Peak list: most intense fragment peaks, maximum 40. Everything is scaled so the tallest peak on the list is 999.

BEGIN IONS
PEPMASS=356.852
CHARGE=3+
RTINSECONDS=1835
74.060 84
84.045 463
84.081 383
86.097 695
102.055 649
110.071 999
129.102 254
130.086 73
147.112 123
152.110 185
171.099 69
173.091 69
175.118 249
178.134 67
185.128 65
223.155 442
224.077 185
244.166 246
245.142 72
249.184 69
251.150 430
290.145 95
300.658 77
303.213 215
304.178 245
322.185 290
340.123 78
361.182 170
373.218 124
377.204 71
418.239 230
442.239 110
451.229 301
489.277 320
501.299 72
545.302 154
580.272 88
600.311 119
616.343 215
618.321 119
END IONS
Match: HIAEEADRK (very high, 99%)
Modified residues: none
Molecular formula: C44H73N15O16
Calculated mass: 1067.5360 Da
Explained intensity: 77%
Cleavages seen: 7 of 8
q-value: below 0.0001
Assigned peaks: 147.11 y1+; 74.06 y1++; 303.21 y2+; 152.11 y2++; 418.24 y3+; 489.28 y4+; 245.14 y4++; 618.32 y5+; 251.15 b2+; 322.19 b3+; 451.23 b4+; 580.27 b5+; 129.10 y1-H2O+; 130.09 y1-NH3+; 600.31 y5-H2O+; 300.66 y5-H2O++; 304.18 b3-H2O+; 223.16 a2+; 185.13 internal-IA; 84.05 E-H2O immonium; 84.08 K-NH3 immonium; 86.10 L/I immonium; 102.06 E immonium; 110.07 H immonium

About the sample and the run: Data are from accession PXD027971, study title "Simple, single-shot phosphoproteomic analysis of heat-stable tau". The study covers Macaca mulatta and Rattus norvegicus. Experimental condition: material: dorsolateral prefrontal cortex; time: 25.3 years of age; age group: aged; extract: heat-stable fraction, total lysate (unenriched). Protein digestion was performed with trypsin. Which instrument? Q Exactive.